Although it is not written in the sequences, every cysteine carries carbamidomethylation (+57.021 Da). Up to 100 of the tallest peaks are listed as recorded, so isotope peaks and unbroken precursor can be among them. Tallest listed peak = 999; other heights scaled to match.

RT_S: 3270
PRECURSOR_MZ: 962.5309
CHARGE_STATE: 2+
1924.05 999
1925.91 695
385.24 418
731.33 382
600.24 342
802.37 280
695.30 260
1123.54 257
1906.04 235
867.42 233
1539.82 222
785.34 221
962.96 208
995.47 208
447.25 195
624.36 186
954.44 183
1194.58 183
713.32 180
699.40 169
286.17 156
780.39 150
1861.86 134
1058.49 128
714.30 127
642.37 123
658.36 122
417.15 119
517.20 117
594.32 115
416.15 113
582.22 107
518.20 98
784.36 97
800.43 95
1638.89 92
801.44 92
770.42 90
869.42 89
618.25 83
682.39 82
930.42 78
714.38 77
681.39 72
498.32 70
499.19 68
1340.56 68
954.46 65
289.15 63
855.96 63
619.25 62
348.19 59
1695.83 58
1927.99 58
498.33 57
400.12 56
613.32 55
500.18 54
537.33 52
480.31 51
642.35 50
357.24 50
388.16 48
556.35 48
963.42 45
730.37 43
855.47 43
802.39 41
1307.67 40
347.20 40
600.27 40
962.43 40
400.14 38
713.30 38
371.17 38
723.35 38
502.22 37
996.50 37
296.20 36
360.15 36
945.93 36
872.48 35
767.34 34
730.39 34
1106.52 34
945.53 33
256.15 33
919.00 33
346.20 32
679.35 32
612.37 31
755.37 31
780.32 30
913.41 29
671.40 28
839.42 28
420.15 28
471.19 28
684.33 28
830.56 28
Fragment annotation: 658.36 [y5], 800.43 [y7 +AA], 613.32 [y12(2+)], 1539.82 [y16], 770.42 [y16(2+)], 1638.89 [y17 +V], 855.47 [y18(2+) +A], 286.17 [b3 +TIA], 385.24 [b4 +V], 498.33 [b5 +I], 642.37 [b7 +GS], 699.40 [b8 +G], 480.31 [b5-H2O], 537.33 [b6-H2O], 624.36 [b7-H2O], 681.39 [b8-H2O], 671.40 [a8], 1924.05 [precursor], 801.44 [y7 13C], 855.96 [y18(2+) 13C]
Hits: {"TIAVIGSGPSGLAAAQQLNR": "90%"}
Modifications: none
Calculated monoisotopic mass: 1923.0538 Da
Precursor mass error: -3.4 ppm
Share of listed intensity explained: 29%
Bond coverage: 8 of 19
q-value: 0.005
Observed mass: 1923.047 Da
Residues the ladder does not order: T1-I2, G6-S7, P9-A13, Q16-R20

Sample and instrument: The proteins underwent trypsin digestion.